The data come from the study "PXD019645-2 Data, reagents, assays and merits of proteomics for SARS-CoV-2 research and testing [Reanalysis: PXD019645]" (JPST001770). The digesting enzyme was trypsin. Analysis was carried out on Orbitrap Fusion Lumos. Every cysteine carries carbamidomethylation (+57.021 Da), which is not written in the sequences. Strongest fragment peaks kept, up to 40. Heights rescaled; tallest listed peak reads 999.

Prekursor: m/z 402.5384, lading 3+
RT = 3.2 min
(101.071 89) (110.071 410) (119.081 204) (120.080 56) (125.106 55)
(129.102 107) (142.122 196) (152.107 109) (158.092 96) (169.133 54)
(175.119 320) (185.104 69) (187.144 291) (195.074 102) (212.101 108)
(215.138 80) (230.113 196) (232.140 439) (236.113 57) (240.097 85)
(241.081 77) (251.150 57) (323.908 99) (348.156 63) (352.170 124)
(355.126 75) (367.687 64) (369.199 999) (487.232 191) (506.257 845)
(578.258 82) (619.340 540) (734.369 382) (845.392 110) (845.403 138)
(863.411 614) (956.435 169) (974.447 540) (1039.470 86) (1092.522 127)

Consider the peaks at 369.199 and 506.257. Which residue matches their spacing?
They sit 137.058 apart, and that matches histidine (H) (residue mass 137.059).

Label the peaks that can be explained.
175.119 → y1
232.140 → y2
369.199 → y3
185.104 → y3^2+
506.257 → y4
619.340 → y5
734.369 → y6
367.687 → y6^2+
863.411 → y7
1092.522 → y9
215.138 → b2
158.092 → y1-NH3
352.170 → y3-NH3
845.403 → y7-H2O
974.447 → y8-NH3
487.232 → y8-H2O^2+
187.144 → a2
212.101 → internal-TQ-H2O
230.113 → internal-TQ
251.150 → internal-LH
101.071 → imm(Q)
110.071 → imm(H)

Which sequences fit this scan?
LTQEDLHHGR
Est. probability: 99%